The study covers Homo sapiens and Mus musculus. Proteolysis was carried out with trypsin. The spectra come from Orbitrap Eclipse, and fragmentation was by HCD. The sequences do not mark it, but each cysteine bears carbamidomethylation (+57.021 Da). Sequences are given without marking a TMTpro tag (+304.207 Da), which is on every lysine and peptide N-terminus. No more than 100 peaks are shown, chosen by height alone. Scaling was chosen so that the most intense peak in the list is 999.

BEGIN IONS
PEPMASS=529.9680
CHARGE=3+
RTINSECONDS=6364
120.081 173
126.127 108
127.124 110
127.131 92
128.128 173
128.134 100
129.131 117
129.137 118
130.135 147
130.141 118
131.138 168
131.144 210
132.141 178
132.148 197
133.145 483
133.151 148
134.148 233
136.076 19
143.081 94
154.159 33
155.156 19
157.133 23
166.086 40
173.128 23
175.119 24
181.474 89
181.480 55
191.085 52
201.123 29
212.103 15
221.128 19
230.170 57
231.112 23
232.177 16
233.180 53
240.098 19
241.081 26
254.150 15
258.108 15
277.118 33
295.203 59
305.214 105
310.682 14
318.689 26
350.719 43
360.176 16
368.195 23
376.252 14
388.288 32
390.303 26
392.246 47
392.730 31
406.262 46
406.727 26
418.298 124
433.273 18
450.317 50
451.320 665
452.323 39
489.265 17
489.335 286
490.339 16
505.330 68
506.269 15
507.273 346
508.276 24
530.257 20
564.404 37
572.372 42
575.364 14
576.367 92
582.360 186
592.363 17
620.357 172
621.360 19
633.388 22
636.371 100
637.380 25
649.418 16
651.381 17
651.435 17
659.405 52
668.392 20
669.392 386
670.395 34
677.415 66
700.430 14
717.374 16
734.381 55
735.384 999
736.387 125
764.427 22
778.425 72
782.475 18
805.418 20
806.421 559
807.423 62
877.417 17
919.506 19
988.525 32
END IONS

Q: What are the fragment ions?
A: y1 +K = 451.320 | y2 +M = 582.360 | y3 +S = 669.392 | y4 +I = 782.475 | b1 +S = 392.246 | b2 +D = 507.273 | b3 +L = 620.357 | b4 +D = 735.384 | b5 +A = 806.421 | b6 +I = 919.506 | y3-H2O = 651.381 | b2-H2O = 489.265 | b4-H2O = 717.374 | b7-H2O = 988.525 | a3 = 592.363 | a5 = 778.425 | int(IS-CO) = 173.128 | int(IS) = 201.123 | tag ion = 305.214 | reporter = 126.127 | reporter = 127.124 | reporter = 127.131 | reporter = 128.128 | reporter = 128.134 | reporter = 129.131 | reporter = 129.137 | reporter = 130.135 | reporter = 130.141 | reporter = 131.138 | reporter = 131.144 | reporter = 132.141 | reporter = 132.148 | reporter = 133.145 | reporter = 133.151 | reporter = 134.148 | y1 isotope = 452.323 | b2 isotope = 508.276 | b3 isotope = 621.360 | y3 isotope = 670.395 | b4 isotope = 736.387 | b5 isotope = 807.423

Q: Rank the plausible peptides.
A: SDLDAISMK (confident)

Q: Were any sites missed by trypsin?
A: The peptide contains none.

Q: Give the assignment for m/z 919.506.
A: At m/z 919.506: b6, corresponding to the first 6 residues (SDLDAI), charge 1+.